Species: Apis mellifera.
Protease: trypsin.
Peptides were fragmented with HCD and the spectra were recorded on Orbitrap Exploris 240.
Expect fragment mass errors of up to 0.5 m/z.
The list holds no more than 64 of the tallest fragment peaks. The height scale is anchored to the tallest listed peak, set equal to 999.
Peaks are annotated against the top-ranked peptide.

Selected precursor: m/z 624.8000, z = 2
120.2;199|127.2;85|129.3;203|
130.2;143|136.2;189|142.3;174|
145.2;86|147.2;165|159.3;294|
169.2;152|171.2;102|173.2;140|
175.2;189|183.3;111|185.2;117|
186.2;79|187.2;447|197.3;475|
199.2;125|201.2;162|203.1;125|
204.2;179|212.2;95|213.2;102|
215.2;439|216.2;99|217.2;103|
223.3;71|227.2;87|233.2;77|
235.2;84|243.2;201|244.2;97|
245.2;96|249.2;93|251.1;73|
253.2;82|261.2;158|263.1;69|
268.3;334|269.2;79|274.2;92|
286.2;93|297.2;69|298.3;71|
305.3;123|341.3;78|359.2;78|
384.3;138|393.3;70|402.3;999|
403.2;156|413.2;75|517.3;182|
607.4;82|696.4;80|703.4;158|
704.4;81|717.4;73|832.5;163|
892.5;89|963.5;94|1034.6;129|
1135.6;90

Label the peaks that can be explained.
- 147.2: y1 +K
- 204.2: y2 +G
- 305.3: y3 +T
- 402.3: y4 +P
- 517.3: y5 +D
- 703.4: y6 +W
- 832.5: y7 +E
- 963.5: y8 +M
- 1034.6: y9 +A
- 1135.6: y10 +T
- 215.2: b2 +IT
- 286.2: b3 +A
- 129.3: y1-H2O
- 384.3: y4-H2O
- 197.3: b2-H2O
- 268.3: b3-H2O
- 187.2: a2
- 159.3: W immonium
- 403.2: y4 iso1
- 704.4: y6 iso1

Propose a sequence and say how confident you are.
ITAMEWDPTGK, probability 0.99

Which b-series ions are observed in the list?
b2 and b3.